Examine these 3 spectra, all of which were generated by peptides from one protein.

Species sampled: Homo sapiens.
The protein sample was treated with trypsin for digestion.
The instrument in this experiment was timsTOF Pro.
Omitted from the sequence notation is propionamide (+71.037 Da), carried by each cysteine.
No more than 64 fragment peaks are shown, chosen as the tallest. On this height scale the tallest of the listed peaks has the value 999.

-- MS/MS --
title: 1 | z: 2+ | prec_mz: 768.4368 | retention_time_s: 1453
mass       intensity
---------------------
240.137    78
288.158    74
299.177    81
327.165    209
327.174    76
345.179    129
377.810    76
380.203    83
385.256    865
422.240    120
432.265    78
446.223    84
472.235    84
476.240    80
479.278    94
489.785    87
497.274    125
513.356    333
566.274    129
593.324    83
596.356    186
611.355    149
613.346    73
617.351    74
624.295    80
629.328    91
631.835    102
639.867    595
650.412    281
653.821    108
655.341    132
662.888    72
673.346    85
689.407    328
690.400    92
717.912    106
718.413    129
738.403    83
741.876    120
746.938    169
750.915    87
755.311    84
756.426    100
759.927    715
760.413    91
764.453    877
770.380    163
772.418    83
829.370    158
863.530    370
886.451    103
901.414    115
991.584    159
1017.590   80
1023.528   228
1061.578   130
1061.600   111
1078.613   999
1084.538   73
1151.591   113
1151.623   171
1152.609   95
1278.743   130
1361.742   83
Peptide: TGVSISQVNHKPLR
Certainty: 0.99
What each peak is:
y3	385.26
y4	513.36
y5	650.41
y6	764.45
y7	863.53
y7(2+)	432.27
y8	991.58
y9	1078.61
y10(2+)	596.36
y11	1278.74
y11(2+)	639.87
y12(2+)	689.41
y13(2+)	717.91
b4	345.18
b7	673.35
b8	772.42
b9	886.45
b10	1023.53
b11	1151.62
b13	1361.74
y9-NH3	1061.58
b3-H2O	240.14
b4-H2O	327.17
b7-H2O	655.34
p-NH3(2+)	759.93
internal SIS	288.16
internal NHK	380.20
y13(2+)+i	718.41

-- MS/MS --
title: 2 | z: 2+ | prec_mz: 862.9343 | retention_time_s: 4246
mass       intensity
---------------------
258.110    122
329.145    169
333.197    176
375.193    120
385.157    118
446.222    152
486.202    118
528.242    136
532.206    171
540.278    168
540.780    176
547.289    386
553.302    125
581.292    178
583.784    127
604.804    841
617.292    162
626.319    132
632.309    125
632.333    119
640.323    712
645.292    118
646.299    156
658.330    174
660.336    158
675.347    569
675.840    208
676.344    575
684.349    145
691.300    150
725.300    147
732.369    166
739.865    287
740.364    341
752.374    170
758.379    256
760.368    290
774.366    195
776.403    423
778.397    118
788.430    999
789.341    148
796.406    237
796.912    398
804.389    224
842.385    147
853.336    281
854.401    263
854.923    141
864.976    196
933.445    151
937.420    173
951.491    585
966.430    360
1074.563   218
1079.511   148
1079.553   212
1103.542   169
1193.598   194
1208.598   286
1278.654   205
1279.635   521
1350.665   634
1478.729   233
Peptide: KAEAFQLYQEAAQLD
Certainty: 0.99
What each peak is:
y3	375.19
y4	446.22
y6	646.30
y7	774.37
y8	937.42
b5	547.29
b6	675.35
b7	788.43
b8	951.49
b9	1079.55
b9(2+)	540.28
b10	1208.60
b10(2+)	604.80
b11	1279.64
b11(2+)	640.32
b12	1350.67
b12(2+)	675.84
b13	1478.73
b13(2+)	739.87
b14(2+)	796.41
b6-NH3	658.33
p-NH3(2+)	854.40
internal QE	258.11
internal QEA	329.15
b9(2+)+i	540.78
b13(2+)+i	740.36
b14(2+)+i	796.91

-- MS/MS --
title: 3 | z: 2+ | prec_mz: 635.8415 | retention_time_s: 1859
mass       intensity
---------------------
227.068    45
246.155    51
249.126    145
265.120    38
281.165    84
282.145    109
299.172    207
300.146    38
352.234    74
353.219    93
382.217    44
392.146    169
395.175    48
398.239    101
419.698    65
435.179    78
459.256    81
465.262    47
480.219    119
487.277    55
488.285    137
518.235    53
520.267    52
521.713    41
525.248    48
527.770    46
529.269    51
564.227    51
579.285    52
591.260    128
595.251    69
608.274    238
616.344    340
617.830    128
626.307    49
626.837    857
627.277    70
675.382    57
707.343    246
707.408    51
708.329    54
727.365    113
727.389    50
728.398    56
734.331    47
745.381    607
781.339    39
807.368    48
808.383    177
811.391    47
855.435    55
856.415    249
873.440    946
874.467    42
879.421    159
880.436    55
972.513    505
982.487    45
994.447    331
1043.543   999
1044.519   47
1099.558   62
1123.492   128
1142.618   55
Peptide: QVAVQEQEIAR
Certainty: 0.99
What each peak is:
y2	246.16
y4	488.29
y5	616.34
y6	745.38
y7	873.44
y8	972.51
y9	1043.54
y10	1142.62
b3	299.17
b4	398.24
y6-H2O	727.37
y7-H2O	855.44
y7-NH3	856.42
b3-H2O	281.17
b3-NH3	282.15
p-H2O(2+)	626.84

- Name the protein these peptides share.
  Flotillin-1 (FLOT1, O75955).

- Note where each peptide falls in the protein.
  QVAVQEQEIAR (264-274), KAEAFQLYQEAAQLD (341-355), TGVSISQVNHKPLR (412-425).

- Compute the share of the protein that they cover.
  Sequence coverage is 9% (40 of 427 residues).